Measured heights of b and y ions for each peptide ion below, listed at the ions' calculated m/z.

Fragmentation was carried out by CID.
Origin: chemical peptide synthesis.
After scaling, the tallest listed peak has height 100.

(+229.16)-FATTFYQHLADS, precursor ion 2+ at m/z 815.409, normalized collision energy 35
377.239 / 1 [b1]
448.276 / 1 [b2]
542.257 / 8 [y5]
549.323 / 2 [b3]
591.775 / 4 [y10 2+]
613.314 / 63 [b8 2+]
650.371 / 5 [b4]
670.315 / 74 [y6]
705.374 / 37 [b10 2+]
762.888 / 100 [b11 2+]
797.440 / 22 [b5]
833.379 / 2 [y7]
960.503 / 14 [b6]
980.447 / 1 [y8]
1081.495 / 1 [y9]
1088.561 / 53 [b7]
1182.543 / 1 [y10]
1225.620 / 4 [b8]
1253.580 / 1 [y11]

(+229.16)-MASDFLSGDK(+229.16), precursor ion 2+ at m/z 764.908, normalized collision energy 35
361.211 / 17 [b1]
376.276 / 67 [y1]
432.248 / 13 [b2]
491.303 / 6 [y2]
519.280 / 8 [b3]
548.324 / 13 [y3]
549.287 / 2 [y8 2+]
634.307 / 100 [b4]
635.356 / 51 [y4]
748.440 / 16 [y5]
781.375 / 20 [b5]
894.459 / 26 [b6]
895.509 / 81 [y6]
981.491 / 10 [b7]
1010.536 / 9 [y7]
1038.513 / 3 [b8]
1097.568 / 16 [y8]
1153.540 / 62 [b9]
1168.605 / 21 [y9]

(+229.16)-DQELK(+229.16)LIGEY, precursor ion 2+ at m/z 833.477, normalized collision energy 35
345.197 / 14 [b1]
473.256 / 4 [b2]
481.229 / 1 [y4]
536.824 / 40 [b5 2+]
593.366 / 86 [b6 2+]
602.298 / 16 [b3]
649.908 / 99 [b7 2+]
661.382 / 2 [y9 2+]
678.419 / 32 [b8 2+]
715.382 / 11 [b4]
742.940 / 100 [b9 2+]
951.571 / 9 [y6]
1064.655 / 12 [y7]
1072.640 / 5 [b5]
1185.724 / 4 [b6]
1193.698 / 5 [y8]
1298.808 / 1 [b7]
1321.756 / 12 [y9]

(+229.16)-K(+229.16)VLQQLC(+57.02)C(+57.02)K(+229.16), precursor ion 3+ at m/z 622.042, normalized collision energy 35
294.218 / 12 [b1 2+]
343.752 / 23 [b2 2+]
348.672 / 6 [y3 2+]
376.276 / 22 [y1]
400.294 / 45 [b3 2+]
405.214 / 3 [y4 2+]
464.323 / 74 [b4 2+]
469.243 / 1 [y5 2+]
528.352 / 100 [b5 2+]
536.306 / 49 [y2]
584.895 / 55 [b6 2+]
587.428 / 12 [b1]
589.815 / 18 [y7 2+]
664.910 / 27 [b7 2+]
686.497 / 8 [b2]
696.337 / 91 [y3]
744.925 / 10 [b8 2+]
799.581 / 12 [b3]
809.421 / 47 [y4]
927.639 / 14 [b4]
937.480 / 19 [y5]
1055.698 / 6 [b5]
1065.538 / 10 [y6]
1168.782 / 4 [b6]
1178.622 / 5 [y7]
1277.691 / 3 [y8]

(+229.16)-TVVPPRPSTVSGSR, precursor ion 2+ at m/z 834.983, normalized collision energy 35
319.172 / 3 [y3]
331.218 / 26 [b1]
406.204 / 3 [y4]
430.286 / 63 [b2]
473.757 / 1 [y9 2+]
488.811 / 1 [b7 2+]
505.273 / 3 [y5]
529.355 / 100 [b3]
532.327 / 1 [b8 2+]
570.810 / 35 [y11 2+]
582.851 / 2 [b9 2+]
606.321 / 4 [y6]
620.344 / 13 [y12 2+]
626.407 / 3 [b4]
632.385 / 3 [b10 2+]
669.878 / 7 [y13 2+]
675.901 / 7 [b11 2+]
693.353 / 3 [y7]
704.411 / 4 [b12 2+]
747.927 / 28 [b13 2+]
790.405 / 47 [y8]
879.561 / 12 [b6]
1043.559 / 3 [y10]
1063.646 / 6 [b8]
1140.612 / 26 [y11]
1164.694 / 2 [b9]
1239.680 / 6 [y12]
1263.762 / 2 [b10]
1338.749 / 2 [y13]
1350.794 / 3 [b11]
1407.816 / 2 [b12]
1494.848 / 16 [b13]

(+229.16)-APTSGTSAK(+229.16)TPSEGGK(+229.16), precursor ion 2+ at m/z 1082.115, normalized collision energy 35
376.276 / 2 [y1]
433.297 / 1 [y2]
490.319 / 9 [y3]
586.340 / 2 [b4]
619.361 / 2 [y4]
630.372 / 4 [b9 2+]
643.361 / 1 [b5]
666.898 / 2 [y9 2+]
706.393 / 5 [y5]
710.414 / 2 [y10 2+]
744.409 / 4 [b6]
760.938 / 2 [y11 2+]
772.938 / 3 [b12 2+]
789.449 / 1 [y12 2+]
803.446 / 35 [y6]
831.441 / 4 [b7]
832.965 / 9 [y13 2+]
837.459 / 11 [b13 2+]
865.970 / 8 [b14 2+]
894.481 / 4 [b15 2+]
902.478 / 5 [b8]
904.494 / 20 [y7]
932.015 / 100 [y15 2+]
1259.736 / 13 [b9]
1261.752 / 9 [y8]
1332.789 / 8 [y9]
1360.784 / 13 [b10]
1419.821 / 4 [y10]
1520.868 / 1 [y11]
1544.868 / 3 [b12]
1577.890 / 3 [y12]
1664.922 / 2 [y13]
1673.911 / 6 [b13]
1863.022 / 11 [y15]

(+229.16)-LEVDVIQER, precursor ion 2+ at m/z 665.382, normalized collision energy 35
304.162 / 2 [y2]
343.254 / 12 [b1]
380.203 / 2 [y6 2+]
432.220 / 3 [y3]
472.297 / 24 [b2]
545.304 / 4 [y4]
571.365 / 10 [b3]
644.373 / 100 [y5]
686.392 / 96 [b4]
759.400 / 10 [y6]
785.461 / 31 [b5]
858.468 / 20 [y7]
898.545 / 25 [b6]
987.511 / 22 [y8]
1026.603 / 9 [b7]
1155.646 / 16 [b8]

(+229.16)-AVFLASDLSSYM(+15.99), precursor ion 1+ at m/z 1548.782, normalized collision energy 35
547.344 / 19 [b3]
660.428 / 26 [b4]
731.292 / 32 [y6]
818.324 / 16 [y7]
933.524 / 100 [b7]
1046.608 / 65 [b8]
1133.640 / 54 [b9]
1149.513 / 1 [y10]
1220.672 / 15 [b10]
1383.736 / 20 [b11]

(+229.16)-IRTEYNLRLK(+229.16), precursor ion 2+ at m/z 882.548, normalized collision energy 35
343.254 / 12 [b1]
376.276 / 56 [y1]
489.360 / 32 [y2]
499.355 / 20 [b2]
503.780 / 5 [b6 2+]
518.329 / 7 [y6 2+]
560.322 / 5 [b7 2+]
582.851 / 10 [y7 2+]
600.403 / 10 [b3]
633.374 / 2 [y8 2+]
638.372 / 76 [b8 2+]
645.461 / 10 [y3]
694.914 / 20 [b9 2+]
711.425 / 24 [y9 2+]
729.446 / 63 [b4]
758.545 / 27 [y4]
892.509 / 5 [b5]
1006.552 / 20 [b6]
1035.651 / 100 [y6]
1119.636 / 12 [b7]
1164.694 / 17 [y7]
1265.741 / 54 [y8]
1275.737 / 20 [b8]
1388.821 / 17 [b9]
1421.843 / 2 [y9]